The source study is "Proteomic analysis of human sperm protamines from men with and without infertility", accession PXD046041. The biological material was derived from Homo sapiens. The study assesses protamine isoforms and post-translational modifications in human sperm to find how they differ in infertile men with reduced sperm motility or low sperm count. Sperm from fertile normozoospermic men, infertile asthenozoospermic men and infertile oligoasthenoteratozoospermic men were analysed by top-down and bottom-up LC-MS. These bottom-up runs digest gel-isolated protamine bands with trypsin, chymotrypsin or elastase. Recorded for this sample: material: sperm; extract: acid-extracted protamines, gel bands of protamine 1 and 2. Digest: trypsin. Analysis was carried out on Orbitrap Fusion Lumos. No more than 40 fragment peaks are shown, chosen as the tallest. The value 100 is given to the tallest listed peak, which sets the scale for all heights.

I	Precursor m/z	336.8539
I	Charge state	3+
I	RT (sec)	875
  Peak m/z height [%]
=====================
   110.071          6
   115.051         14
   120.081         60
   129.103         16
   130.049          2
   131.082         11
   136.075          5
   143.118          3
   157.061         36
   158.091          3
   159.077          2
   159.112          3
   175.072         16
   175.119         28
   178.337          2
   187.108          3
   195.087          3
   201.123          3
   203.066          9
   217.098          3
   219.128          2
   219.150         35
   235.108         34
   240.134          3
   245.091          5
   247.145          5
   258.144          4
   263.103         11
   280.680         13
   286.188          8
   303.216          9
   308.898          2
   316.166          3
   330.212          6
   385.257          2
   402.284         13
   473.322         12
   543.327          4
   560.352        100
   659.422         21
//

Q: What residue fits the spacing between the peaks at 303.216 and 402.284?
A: Measured gap 99.068 versus residue mass 99.068: a match to valine (V).

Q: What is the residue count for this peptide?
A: Length: 9 residues.

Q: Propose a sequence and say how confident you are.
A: SDFVSAVKR
ID confidence: confident, 99%

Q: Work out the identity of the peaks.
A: y1+ = 175.119, y2+ = 303.216, y3+ = 402.284, y4+ = 473.322, y5+ = 560.352, y5++ = 280.680, y6+ = 659.422, y6++ = 330.212, b2+ = 203.066, y1-NH3+ = 158.091, y2-NH3+ = 286.188, y3-NH3+ = 385.257, y5-NH3+ = 543.327, a2+ = 175.072, int. SA-CO = 131.082, int. SA = 159.077, int. VS-CO = 159.112, int. VS = 187.108, int. FV-CO = 219.150, int. DF-CO = 235.108, int. VSA-H2O = 240.134, int. FV = 247.145, int. VSA = 258.144, int. DF = 263.103, immonium F = 120.081

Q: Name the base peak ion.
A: m/z: 560.352 | Ion: y5+ | Description: the last 5 residues (SAVKR), charge 1+

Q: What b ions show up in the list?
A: b2.

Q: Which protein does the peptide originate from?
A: A-kinase anchor protein 4 (AKAP4, Q5JQC9), residues 401 to 409.

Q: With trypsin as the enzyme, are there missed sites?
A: Missed cleavage count: 1; located after K8.